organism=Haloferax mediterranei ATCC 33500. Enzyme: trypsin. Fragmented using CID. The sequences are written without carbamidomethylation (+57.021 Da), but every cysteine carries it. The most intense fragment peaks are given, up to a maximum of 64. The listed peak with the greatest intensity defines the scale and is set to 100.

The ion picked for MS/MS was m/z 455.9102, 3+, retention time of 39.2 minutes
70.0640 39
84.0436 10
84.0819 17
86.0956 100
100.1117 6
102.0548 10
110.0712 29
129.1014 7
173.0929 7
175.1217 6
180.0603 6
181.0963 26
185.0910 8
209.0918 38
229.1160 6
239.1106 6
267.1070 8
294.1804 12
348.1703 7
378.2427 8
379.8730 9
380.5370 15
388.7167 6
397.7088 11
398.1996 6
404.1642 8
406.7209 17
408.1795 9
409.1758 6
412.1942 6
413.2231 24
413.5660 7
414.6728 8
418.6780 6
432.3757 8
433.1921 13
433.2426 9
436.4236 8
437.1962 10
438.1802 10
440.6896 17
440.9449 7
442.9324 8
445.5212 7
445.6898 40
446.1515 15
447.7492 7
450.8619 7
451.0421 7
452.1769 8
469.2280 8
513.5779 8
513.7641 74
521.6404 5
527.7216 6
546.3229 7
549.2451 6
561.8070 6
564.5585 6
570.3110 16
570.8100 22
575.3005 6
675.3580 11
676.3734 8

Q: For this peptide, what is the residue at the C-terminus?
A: It is lysine (K).

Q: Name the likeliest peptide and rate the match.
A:
#1 EPLDVHEIGTQK, good, 90%

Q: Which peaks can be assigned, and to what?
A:
mz,ion
70.0640,imm P
84.0436,imm E-H2O
84.0819,imm K-NH3
86.0956,imm L/I
102.0548,a1
110.0712,imm H
129.1014,y1-H2O
209.0918,b2-H2O
267.1070,int(HE)
397.7088,y7-H2O²⁺
398.1996,y7-NH3²⁺
406.7209,y7²⁺
433.2426,y4
437.1962,b4-H2O
513.7641,y9²⁺
546.3229,y5
570.3110,y10²⁺
570.8100,y10²⁺+i
675.3580,y6

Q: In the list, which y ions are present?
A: y4, y5, y6, y7, y9 and y10.